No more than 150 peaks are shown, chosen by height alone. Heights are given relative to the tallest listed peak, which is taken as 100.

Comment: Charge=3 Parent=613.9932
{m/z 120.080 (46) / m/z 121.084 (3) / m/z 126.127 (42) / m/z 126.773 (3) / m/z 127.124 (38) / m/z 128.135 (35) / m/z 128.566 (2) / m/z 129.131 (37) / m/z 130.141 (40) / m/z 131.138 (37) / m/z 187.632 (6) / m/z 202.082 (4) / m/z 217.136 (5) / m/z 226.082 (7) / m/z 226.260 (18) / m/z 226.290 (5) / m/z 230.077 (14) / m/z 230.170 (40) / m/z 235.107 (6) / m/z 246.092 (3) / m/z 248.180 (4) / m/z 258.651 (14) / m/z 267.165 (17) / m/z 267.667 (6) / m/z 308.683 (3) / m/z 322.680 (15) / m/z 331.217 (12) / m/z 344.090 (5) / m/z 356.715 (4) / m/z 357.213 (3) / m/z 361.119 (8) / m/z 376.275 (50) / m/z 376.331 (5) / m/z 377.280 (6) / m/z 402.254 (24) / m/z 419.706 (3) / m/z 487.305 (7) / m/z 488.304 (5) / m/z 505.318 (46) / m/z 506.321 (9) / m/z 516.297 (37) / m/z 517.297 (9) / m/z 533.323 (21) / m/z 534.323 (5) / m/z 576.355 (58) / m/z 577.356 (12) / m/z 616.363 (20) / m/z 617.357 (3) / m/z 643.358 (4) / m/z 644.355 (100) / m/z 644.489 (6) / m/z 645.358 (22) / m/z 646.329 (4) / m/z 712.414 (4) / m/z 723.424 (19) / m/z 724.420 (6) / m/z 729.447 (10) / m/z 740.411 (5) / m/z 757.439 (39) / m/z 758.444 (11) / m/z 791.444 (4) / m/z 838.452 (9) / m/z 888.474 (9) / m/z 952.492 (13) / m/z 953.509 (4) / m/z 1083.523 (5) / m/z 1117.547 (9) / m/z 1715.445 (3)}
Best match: [TMT6plex]-TANQLMNDFAEK[TMT6plex]
ID confidence: very high
Modifications: a TMT 6/10/11-plex tag on the N-terminus and a TMT 6/10/11-plex tag on K12
Formula: C74[13C]8H132N18[15N]2O25S
Mass error: -1.3 ppm
Explained intensity: 82%
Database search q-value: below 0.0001
Source protein: DNA repair protein RAD50 (RAD50, Q92878)
Location: 410-421
Neutral mass: 1838.958 Da
Order taken from the database: none
Assignments: 376.275 = y1; 505.318 = y2; 576.355 = y3; 723.424 = y4; 838.452 = y5; 952.492 = y6; 1083.523 = y7; 331.217 = b1; 402.254 = b2; 516.297 = b3; 644.355 = b4; 757.439 = b5; 888.474 = b6; 1117.547 = b8; 487.305 = y2-H2O; 740.411 = b5-NH3; 616.363 = a4; 729.447 = a5; 202.082 = internal ND-CO; 230.077 = internal ND; 246.092 = internal MN; 361.119 = internal MND; 120.080 = imm(F); 230.170 = tag ion; 126.127 = reporter; 127.124 = reporter; 128.135 = reporter; 129.131 = reporter; 130.141 = reporter; 131.138 = reporter; 121.084 = imm(F)+i; 377.280 = y1+i; 506.321 = y2+i; 517.297 = b3+i; 577.356 = y3+i; 645.358 = b4+i; 758.444 = b5+i

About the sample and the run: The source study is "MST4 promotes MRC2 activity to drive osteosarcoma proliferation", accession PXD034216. Sample: Homo sapiens. Experimental condition: strain: SaOS-2; material: osteosarcoma cells; tmt mix: MST4 overexpression and empty vector control, three replicates each. Protein cleavage by trypsin. Measured on Orbitrap Fusion (HCD).